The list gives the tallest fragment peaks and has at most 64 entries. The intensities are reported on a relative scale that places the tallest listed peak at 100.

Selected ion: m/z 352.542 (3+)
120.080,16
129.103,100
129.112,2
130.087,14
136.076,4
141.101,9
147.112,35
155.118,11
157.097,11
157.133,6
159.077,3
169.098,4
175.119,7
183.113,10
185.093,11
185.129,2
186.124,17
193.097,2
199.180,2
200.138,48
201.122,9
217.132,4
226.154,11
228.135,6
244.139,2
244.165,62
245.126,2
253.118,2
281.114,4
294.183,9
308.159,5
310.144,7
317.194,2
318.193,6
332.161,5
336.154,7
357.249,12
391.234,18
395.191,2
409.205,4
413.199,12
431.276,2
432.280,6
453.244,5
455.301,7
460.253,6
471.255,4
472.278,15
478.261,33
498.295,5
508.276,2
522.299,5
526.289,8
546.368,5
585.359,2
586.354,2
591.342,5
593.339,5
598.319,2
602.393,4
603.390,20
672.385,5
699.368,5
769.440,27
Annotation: 129.103 is y1-H2O; 244.165 is y2; 147.112 is y1; 769.440 is y7; 472.278 is y4; 130.087 is y1-NH3; 413.199 is internal PSLD; 357.249 is y3; 226.154 is y2-H2O; 526.289 is internal PSLDL; 672.385 is y6; 699.368 is b7; 453.244 is b5-H2O; 471.255 is b5; 159.077 is b2; 585.359 is y5
Candidates:
  TGKPSLDLPK	confident, 99%
Mods: none
Monoisotopic mass: 1054.6023 Da
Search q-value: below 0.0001
Protein's organism: Arabidopsis thaliana
Observed mass: 1054.604 Da
Order not fixed by the main ion series: T1-G2

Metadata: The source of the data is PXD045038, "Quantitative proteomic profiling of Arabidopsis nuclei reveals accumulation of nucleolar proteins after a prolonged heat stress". The sample originates from Arabidopsis thaliana. The sample: strain: Col-0; material: seedling nuclei; time: 15-day-old seedlings; medium: MS medium with 1% sucrose; extract: nuclear protein extract. Digestion protease: trypsin. Data were collected on Q Exactive Plus.